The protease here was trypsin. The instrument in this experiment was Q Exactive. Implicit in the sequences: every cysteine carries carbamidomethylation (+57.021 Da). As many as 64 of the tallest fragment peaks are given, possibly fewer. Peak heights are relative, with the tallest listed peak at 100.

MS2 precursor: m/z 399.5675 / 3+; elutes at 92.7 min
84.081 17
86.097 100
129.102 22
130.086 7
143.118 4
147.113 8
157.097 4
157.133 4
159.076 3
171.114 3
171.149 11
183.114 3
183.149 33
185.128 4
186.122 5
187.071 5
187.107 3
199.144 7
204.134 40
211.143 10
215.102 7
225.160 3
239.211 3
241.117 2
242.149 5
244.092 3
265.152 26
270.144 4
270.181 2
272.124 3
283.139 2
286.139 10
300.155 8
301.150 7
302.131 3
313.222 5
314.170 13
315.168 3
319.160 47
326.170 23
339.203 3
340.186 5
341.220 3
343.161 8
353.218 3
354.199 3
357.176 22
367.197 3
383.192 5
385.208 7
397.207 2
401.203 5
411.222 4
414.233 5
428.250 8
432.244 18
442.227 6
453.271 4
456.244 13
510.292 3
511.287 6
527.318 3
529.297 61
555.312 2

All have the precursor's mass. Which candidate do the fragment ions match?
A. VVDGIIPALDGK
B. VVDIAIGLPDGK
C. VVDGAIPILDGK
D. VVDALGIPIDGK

Answer: D

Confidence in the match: 99%
Fragment ions:
- y1, 147.113
- y2, 204.134
- y3, 319.160
- y4, 432.244
- y5, 529.297
- y5++, 265.152
- b2, 199.144
- b3, 314.170
- b4, 385.208
- b6, 555.312
- y1-H2O, 129.102
- y1-NH3, 130.086
- y2-H2O, 186.122
- y2-NH3, 187.107
- y3-H2O, 301.150
- y3-NH3, 302.131
- y4-H2O, 414.233
- y5-H2O, 511.287
- b4-H2O, 367.197
- a2, 171.149
- a6, 527.318
- LG-CO internal, 143.118
- AL-CO internal, 157.133
- DA-CO internal, 159.076
- LG internal, 171.114
- IP-CO internal, 183.149
- AL internal, 185.128
- DA internal, 187.071
- IP internal, 211.143
- VD internal, 215.102
- ALG internal, 242.149
- VDA internal, 286.139
- DAL internal, 300.155
- PID internal, 326.170
- DALG internal, 357.176
- PIDG internal, 383.192
- immonium K-NH3, 84.081
- immonium L/I, 86.097